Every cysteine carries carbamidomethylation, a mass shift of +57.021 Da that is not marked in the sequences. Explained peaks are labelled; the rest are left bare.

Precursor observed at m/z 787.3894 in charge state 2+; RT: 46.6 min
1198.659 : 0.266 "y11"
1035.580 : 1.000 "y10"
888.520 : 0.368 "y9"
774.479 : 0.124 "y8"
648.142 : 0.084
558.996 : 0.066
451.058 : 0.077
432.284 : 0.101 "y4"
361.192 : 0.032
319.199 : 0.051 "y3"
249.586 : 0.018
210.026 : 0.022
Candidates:
1. GASCYFNSAAILTAK: 90%
Modified residues: only the fixed ones
Chemical formula: C69H108N18O22S
Calculated mass: 1572.7606 Da
Mass error: +2.3 ppm
Order not shown by the fragments: G1-C4, S8-I11, T13-K15

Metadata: Digestion protease: trypsin. Source instrument: Q Exactive.